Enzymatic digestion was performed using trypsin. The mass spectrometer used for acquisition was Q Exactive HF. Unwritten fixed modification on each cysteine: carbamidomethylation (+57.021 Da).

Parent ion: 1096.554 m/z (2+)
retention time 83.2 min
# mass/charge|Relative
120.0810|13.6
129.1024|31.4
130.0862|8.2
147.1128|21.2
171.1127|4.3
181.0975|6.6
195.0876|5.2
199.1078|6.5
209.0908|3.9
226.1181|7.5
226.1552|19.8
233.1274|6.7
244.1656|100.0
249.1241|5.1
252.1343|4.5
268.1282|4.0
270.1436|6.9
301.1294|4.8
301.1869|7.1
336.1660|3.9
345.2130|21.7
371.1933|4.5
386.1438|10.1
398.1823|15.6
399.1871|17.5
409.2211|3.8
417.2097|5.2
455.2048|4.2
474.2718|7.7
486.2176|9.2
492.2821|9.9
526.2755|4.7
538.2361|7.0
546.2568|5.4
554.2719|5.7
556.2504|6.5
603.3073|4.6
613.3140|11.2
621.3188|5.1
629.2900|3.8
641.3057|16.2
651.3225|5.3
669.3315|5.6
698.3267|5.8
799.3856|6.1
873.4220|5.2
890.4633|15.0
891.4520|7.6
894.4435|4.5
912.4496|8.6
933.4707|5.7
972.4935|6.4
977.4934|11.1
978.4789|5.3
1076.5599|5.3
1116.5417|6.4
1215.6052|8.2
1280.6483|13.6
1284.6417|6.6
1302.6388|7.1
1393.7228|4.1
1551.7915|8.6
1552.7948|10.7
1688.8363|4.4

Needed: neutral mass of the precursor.
The expression (m/z − 1.00728) × 2 evaluates to 2191.093 Da.

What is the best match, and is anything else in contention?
{"DKPYHGTIGFVSPTAEFTPK": "near certain"}

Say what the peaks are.
Imm-F = 120.0810, y1-H2O = 129.1024, y1-NH3 = 130.0862, y1 = 147.1128, internal IG = 171.1127, internal PT-H2O = 181.0975, internal HG = 195.0876, internal PT = 199.1078, b2-H2O = 226.1181, y2-H2O = 226.1552, y2 = 244.1656, internal FT = 249.1241, internal PTA-H2O = 252.1343, internal PTA = 270.1436, internal YH = 301.1294, y3 = 345.2130, internal PYH = 398.1823, internal PTAE = 399.1871, internal HGTI = 409.2211, internal PYHG = 455.2048, y4-H2O = 474.2718, y4 = 492.2821, internal KPYH = 526.2755, internal PTAEF = 546.2568, internal PYHGT = 556.2504, y5-H2O = 603.3073, y5 = 621.3188, b5 = 641.3057, internal PYHGTI = 669.3315, b6 = 698.3267, b7 = 799.3856, y8-NH3 = 873.4220, y8 = 890.4633, b8-H2O = 894.4435, b8 = 912.4496, y9 = 977.4934, y10 = 1076.5599, b10 = 1116.5417, b11 = 1215.6052, y12 = 1280.6483, b12-H2O = 1284.6417, b12 = 1302.6388, y13 = 1393.7228, y15 = 1551.7915, y15 isotope = 1552.7948, y16 = 1688.8363

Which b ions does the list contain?
b5, b6, b7, b8, b10, b11 and b12.

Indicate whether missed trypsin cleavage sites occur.
No site was missed.

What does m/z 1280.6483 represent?
m/z 1280.6483: y12, the last 12 residues (GFVSPTAEFTPK), charge 1+.

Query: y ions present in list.
y1, y2, y3, y4, y5, y8, y9, y10, y12, y13, y15 and y16.